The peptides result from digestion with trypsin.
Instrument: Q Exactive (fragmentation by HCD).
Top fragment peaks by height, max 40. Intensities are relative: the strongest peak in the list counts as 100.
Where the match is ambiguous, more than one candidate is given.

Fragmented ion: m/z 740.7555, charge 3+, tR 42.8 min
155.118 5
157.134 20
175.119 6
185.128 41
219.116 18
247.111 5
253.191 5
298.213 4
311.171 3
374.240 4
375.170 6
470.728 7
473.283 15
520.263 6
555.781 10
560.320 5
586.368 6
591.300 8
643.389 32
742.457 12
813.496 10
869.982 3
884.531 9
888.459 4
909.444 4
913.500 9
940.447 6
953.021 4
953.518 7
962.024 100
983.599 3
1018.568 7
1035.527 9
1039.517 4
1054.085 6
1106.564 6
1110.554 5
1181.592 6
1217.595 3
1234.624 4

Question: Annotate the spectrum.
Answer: {"175.119": "y1 +R", "473.283": "y5", "586.368": "y6 +I", "643.389": "y7 +G", "742.457": "y8 +V", "813.496": "y9 +A", "884.531": "y10 +A", "983.599": "y11 +V", "869.982": "y17++", "913.500": "y18++ +S", "962.024": "y19++ +P", "1018.568": "y20++ +I", "1054.085": "y21++ +A", "185.128": "b2 +IA", "298.213": "b3 +I", "953.021": "y19-H2O++", "953.518": "y19-NH3++", "157.134": "a2"}

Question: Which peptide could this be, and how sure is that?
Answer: IAIPSNLNREEVAAVGIGAGLR
Match confidence: very high

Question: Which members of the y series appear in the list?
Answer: y1, y5, y6, y7, y8, y9, y10, y11, y17, y18, y19, y20 and y21.

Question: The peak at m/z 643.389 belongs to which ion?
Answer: At m/z 643.389: y7, corresponding to the last 7 residues (GIGAGLR), charge 1+.